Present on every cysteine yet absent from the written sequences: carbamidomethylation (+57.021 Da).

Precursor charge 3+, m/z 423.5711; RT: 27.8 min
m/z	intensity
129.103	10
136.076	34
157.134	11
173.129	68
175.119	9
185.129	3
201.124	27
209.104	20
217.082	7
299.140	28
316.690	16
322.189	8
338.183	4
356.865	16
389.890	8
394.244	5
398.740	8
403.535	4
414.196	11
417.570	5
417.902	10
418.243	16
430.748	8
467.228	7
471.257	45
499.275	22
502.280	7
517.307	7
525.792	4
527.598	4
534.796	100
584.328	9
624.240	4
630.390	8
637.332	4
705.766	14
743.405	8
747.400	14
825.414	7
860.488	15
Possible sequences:
  TVAHLN(+0.98)TLKDR [0.99]
Chemical formula: C54H93N17O18; Share of listed intensity explained: 62%; From protein: PiggyBac transposable element-derived protein 1 (PGBD1, Q96JS3); Position in protein: 307-317; Measured neutral mass: 1267.691 Da
Interpreted peaks: 173.129 -> a(2); 175.119 -> y(1); 201.124 -> b(2); 209.104 -> AH internal; 217.082 -> N(+0.98)T internal; 316.690 -> y(5)++; 322.189 -> AHL internal; 356.865 -> y(9)+++; 389.890 -> y(10)+++; 417.570 -> p-H2O+++; 418.243 -> y(3); 430.748 -> y(7)++; 467.228 -> HLN(+0.98)T internal; 499.275 -> y(8)++; 525.792 -> y(9)-H2O++; 534.796 -> y(9)++; 584.328 -> y(10)++; 637.332 -> b(6); 747.400 -> y(6); 860.488 -> y(7)

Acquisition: Sample from Homo sapiens. Digest: trypsin. Frag. method: HCD.